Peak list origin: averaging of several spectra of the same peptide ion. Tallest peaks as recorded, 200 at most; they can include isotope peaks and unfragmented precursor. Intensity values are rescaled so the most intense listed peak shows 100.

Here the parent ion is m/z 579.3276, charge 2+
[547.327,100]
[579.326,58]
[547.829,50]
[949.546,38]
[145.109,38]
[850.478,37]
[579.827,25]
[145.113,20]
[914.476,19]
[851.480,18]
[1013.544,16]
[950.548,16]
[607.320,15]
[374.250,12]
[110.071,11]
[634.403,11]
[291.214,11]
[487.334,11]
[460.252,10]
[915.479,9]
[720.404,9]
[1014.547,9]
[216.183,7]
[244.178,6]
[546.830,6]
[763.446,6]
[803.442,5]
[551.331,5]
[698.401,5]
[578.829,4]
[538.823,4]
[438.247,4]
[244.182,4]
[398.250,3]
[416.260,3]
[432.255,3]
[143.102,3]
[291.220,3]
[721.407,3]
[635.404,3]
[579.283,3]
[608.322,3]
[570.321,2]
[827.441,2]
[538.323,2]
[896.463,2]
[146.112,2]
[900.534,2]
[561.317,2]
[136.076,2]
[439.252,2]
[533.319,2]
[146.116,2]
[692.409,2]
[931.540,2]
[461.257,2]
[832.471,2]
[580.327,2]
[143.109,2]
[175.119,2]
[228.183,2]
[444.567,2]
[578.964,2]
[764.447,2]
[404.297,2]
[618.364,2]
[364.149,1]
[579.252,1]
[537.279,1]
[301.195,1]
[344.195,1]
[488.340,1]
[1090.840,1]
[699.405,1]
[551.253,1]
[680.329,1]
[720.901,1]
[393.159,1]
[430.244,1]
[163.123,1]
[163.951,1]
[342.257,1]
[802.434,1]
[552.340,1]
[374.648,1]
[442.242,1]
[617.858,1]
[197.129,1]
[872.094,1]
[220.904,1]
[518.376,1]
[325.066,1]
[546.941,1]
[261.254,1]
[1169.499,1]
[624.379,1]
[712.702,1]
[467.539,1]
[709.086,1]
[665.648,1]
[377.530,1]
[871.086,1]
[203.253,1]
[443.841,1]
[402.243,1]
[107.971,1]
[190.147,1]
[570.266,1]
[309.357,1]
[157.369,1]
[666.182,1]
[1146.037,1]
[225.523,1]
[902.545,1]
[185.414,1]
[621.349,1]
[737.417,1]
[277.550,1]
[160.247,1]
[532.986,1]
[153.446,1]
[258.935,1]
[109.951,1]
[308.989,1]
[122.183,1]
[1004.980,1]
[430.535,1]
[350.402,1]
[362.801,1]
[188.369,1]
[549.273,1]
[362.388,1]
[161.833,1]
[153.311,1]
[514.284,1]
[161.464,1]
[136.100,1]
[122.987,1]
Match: [+144.1021]-VSEFLM[+15.9949]K[+144.1021] - near certain, 99%
Monoisotopic mass: 1156.6406 Da; Matched intensity: 68%; Cleavages seen: 6 of 6; Residues the ladder does not order: none
Fragment matches: 291.214 y1, 438.247 y2, 551.331 y3, 698.401 y4, 827.441 y5, 914.476 y6, 244.178 b1, 460.252 b3, 607.320 b4, 720.404 b5, 374.250 y2-CH4SO, 487.334 y3-CH4SO, 533.319 y3-H2O, 634.403 y4-CH4SO, 763.446 y5-CH4SO, 850.478 y6-CH4SO, 896.463 y6-H2O, 442.242 b3-H2O, 803.442 b6-CH4SO, 216.183 a1, 432.255 a3, 692.409 a5, 547.327 precursor-CH4SO 2+, 570.321 precursor-H2O 2+, 579.326 precursor 2+, 145.109 tag ion, 146.112 tag ion M+1, 439.252 y2 M+1, 461.257 b3 M+1, 488.340 y3-CH4SO M+1, 547.829 precursor-CH4SO 2+ M+1, 552.340 y3 M+1, 579.827 precursor 2+ M+1, 580.327 precursor 2+ M+2, 608.322 b4 M+1, 635.404 y4-CH4SO M+1, 699.405 y4 M+1, 721.407 b5 M+1, 764.447 y5-CH4SO M+1, 851.480 y6-CH4SO M+1, 915.479 y6 M+1

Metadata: Sample species: Plasmodium falciparum. Fragmentation used: HCD.